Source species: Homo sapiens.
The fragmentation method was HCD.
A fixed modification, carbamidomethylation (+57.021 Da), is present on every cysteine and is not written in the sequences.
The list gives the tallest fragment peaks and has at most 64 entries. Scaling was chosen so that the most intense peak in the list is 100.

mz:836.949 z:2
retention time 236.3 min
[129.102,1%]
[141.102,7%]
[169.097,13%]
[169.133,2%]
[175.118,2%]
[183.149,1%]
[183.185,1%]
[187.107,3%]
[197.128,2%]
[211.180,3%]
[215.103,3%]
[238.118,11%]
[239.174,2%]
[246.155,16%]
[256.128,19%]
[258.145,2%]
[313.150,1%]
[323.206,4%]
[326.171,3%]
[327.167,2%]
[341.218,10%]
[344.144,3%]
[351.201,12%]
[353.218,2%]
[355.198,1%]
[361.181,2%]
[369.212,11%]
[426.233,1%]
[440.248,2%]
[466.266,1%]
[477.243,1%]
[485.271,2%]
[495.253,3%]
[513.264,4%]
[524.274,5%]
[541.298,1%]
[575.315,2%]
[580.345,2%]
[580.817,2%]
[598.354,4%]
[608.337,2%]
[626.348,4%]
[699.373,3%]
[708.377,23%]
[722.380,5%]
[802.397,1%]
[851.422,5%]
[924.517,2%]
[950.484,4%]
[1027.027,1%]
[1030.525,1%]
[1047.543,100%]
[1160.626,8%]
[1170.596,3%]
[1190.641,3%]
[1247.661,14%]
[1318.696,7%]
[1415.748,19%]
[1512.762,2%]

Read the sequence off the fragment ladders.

Precursor at m/z 836.949 and 2+, hence neutral mass 1671.883 Da.

y series | from C-terminus | start H2O + H+ (19.018):
y1 175.118: +156.100 = R
y2 246.155: +71.037 = A
y3 361.181: +115.026 = D
y5 575.315: +214.134 = perhaps L/I + T (order unknown)
y6 722.380: +147.065 = F
y7 851.422: +129.042 = E
y8 950.484: +99.062 = V
y9 1047.543: +97.059 = P
y10 1160.626: +113.083 = L/I
y11 1247.661: +87.035 = S
y12 1318.696: +71.035 = A
y13 1415.748: +97.052 = P
End of the y ladder to MH+: 257.14 = perhaps E + K, or R + T (order unknown)

Stepping through the b ions from the N-terminus, beginning from a proton (1.007):
b ion 258.145: +257.138 = perhaps E + K, or R + T (order unknown)
b ion 355.198: +97.053 = P
b ion 426.233: +71.035 = A
b ion 513.264: +87.031 = S
b ion 626.348: +113.084 = L/I

These steps get as far as [257.138 Da]PASLPVEF[214.134 Da]DAR, leaving the gaps open. Read L as L or I.

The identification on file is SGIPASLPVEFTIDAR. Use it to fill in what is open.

SGI accounts for the 257.138 gap (calc. 257.138).
TI accounts for the 214.134 gap (calc. 214.132).
Total: 1671.883 Da calculated, 1671.883 Da from the precursor.

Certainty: 99%
Labelled peaks: internal-PA-CO = 141.10, internal-PA = 169.10, internal-PV-CO = 169.13, y1 = 175.12, internal-PV = 197.13, internal-PAS-H2O = 238.12, y2 = 246.16, internal-PAS = 256.13, b3 = 258.15, internal-PVE = 326.17, b4 = 355.20, y3 = 361.18, internal-IPAS = 369.21, b5 = 426.23, internal-PASLP = 466.27, a6 = 485.27, b6-H2O = 495.25, b6 = 513.26, y9^2+ = 524.27, y5 = 575.32, y10^2+ = 580.82, a7 = 598.35, b7-H2O = 608.34, b7 = 626.35, y13-H2O^2+ = 699.37, y13^2+ = 708.38, y6 = 722.38, y7 = 851.42, y8 = 950.48, y9-NH3 = 1030.53, y9 = 1047.54, y10 = 1160.63, y11 = 1247.66, y12 = 1318.70, y13 = 1415.75